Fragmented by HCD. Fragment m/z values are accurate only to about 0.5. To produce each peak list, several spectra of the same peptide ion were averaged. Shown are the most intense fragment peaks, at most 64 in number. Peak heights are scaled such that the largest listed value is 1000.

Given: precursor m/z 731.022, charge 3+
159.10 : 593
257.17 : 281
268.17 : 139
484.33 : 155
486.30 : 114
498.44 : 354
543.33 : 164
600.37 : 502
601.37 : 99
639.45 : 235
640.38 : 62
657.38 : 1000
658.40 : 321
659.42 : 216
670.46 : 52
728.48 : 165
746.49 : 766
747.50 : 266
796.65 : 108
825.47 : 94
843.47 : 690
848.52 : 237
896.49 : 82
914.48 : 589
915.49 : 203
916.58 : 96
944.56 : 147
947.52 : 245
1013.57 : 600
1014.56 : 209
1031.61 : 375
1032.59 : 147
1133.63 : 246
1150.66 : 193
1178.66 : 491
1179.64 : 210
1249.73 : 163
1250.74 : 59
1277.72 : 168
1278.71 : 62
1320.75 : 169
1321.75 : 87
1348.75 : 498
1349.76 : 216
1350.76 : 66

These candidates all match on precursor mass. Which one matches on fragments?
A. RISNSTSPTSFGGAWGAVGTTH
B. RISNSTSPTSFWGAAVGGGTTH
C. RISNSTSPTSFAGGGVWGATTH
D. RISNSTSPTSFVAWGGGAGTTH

D fits best. A count of matched b and y ions gives 9 for A, 9 for B, 11 for C and 17 for D.

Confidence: very strong, 99%
Marked peaks: 159.10: Imm-W; 257.17: y2; 486.30: y5; 498.44: y11-H2O 2+; 543.33: y6; 600.37: y7; 601.37: y7 isotope; 639.45: b12 2+; 657.38: y8; 658.40: y8 isotope; 728.48: b7-H2O; 746.49: b7; 747.50: b7 isotope; 796.65: b15 2+; 843.47: y9 or b8; 896.49: y10-H2O; 914.48: y10; 915.49: y10 isotope; 944.56: b9; 1013.57: y11; 1031.61: b10; 1032.59: b10 isotope; 1178.66: b11; 1179.64: b11 isotope; 1277.72: b12; 1278.71: b12 isotope; 1348.75: y14 or b13